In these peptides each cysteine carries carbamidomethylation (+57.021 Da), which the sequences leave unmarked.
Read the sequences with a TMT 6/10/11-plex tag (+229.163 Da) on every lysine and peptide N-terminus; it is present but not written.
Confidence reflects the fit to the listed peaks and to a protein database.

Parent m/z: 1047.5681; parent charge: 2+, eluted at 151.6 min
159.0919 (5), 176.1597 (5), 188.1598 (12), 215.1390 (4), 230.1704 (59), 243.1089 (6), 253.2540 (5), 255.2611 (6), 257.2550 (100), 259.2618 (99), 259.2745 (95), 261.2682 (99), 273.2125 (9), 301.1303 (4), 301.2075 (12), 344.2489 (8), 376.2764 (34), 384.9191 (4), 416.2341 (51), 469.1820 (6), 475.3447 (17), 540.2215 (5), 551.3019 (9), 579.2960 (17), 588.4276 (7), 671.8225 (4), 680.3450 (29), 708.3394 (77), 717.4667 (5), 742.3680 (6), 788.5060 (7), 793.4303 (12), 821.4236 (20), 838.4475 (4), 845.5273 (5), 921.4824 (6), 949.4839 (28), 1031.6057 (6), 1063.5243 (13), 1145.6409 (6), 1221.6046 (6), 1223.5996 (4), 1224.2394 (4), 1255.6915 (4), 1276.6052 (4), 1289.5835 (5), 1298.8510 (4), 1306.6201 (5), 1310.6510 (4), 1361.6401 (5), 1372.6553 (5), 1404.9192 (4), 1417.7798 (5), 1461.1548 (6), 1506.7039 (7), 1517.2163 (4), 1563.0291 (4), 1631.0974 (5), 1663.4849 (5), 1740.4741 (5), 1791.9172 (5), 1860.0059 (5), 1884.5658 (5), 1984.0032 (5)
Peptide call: ADYEIQNWGAEIVK (0.70); ADYELQNWGAELVK (0.30)
Fragment matches for the leading candidate: 708.3394 b4 | 230.1704 whole tag | 416.2341 b2 | 376.2764 y1 | 680.3450 a4 | 949.4839 b6 | 821.4236 b5 | 475.3447 y2 | 579.2960 b3 | 1063.5243 b7 | 793.4303 a5 | 301.2075 b1 | 551.3019 a3 | 273.2125 a1 | 588.4276 y3 | 788.5060 y5 | 1506.7039 b11 | 1145.6409 y8 | 1031.6057 y7 | 921.4824 a6 | 845.5273 y6 | 717.4667 y4 | 1306.6201 b9 | 159.0919 Imm-W | 1255.6915 y9-H2O

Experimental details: The sample was obtained from Mytilus galloprovincialis. Experimental condition: material: oocytes; multiplexed conditions: seawater control, DMSO 1.5 M, ethylene glycol 1.5 M, each cryoprotectant with flash freezing or monitored slow freezing; fraction: 4. The enzyme used for digestion was trypsin. Analysis was carried out on LTQ Orbitrap Elite.